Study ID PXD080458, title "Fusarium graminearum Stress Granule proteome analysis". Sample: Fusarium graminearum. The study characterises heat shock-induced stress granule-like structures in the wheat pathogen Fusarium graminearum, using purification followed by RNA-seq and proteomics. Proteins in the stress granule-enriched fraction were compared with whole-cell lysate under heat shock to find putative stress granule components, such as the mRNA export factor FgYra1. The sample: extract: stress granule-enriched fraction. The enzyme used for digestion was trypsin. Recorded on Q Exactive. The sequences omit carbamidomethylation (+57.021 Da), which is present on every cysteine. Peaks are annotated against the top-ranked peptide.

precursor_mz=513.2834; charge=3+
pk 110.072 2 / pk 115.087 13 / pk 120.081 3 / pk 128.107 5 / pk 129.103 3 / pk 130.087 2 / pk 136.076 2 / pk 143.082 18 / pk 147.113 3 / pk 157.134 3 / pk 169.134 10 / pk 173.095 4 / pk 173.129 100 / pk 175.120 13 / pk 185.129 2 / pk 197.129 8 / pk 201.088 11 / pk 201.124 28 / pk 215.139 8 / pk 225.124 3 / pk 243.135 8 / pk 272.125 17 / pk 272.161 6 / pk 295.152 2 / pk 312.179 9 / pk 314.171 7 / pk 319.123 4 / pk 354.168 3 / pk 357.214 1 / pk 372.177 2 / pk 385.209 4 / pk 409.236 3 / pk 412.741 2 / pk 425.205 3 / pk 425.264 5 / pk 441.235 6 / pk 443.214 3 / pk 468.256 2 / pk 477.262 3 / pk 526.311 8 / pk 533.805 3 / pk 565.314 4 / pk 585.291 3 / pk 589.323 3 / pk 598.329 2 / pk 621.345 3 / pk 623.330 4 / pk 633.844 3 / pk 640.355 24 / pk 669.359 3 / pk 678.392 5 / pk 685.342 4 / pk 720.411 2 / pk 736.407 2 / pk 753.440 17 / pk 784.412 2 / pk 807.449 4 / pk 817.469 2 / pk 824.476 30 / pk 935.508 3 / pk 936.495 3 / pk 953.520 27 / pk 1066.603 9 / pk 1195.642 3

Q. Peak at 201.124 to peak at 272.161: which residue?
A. The step is 71.037; alanine (A) has residue mass 71.037 and matches it.

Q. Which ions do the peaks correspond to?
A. 110.072 is immonium H | 115.087 is int. AA-CO | 143.082 is int. AA | 157.134 is int. LA-CO | 173.129 is a2 | 175.120 is y1 | 185.129 is int. LA | 197.129 is int. TL-H2O | 201.088 is int. AE | 201.124 is b2 | 215.139 is int. TL | 225.124 is int. EL-H2O | 243.135 is int. EL | 272.125 is int. AAE | 272.161 is b3 | 295.152 is y2-NH3 | 312.179 is y2 | 314.171 is int. AEL | 354.168 is int. ELE-H2O | 372.177 is int. ELE | 385.209 is int. LAAE | 412.741 is y7²⁺ | 425.264 is y3 | 443.214 is int. AELE | 468.256 is y8-H2O²⁺ | 477.262 is y8²⁺ | 526.311 is y4 | 533.805 is y9²⁺ | 589.323 is y10-H2O²⁺ | 598.329 is y10²⁺ | 623.330 is y5-NH3 | 633.844 is y11²⁺ | 640.355 is y5 | 669.359 is y12²⁺ | 736.407 is y6-NH3 | 753.440 is y6 | 807.449 is y7-NH3 | 824.476 is y7 | 935.508 is y8-H2O | 936.495 is y8-NH3 | 953.520 is y8 | 1066.603 is y9 | 1195.642 is y10

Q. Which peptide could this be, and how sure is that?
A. SLAAELEALNTLHR
Confidence: high

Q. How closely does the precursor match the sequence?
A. The calculated m/z comes out at 513.2826, for an error of +1.5 ppm.

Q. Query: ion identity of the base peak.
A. The peak at m/z 173.129 comes from a2, that is, the first 2 residues (SL), charge 1+, minus CO.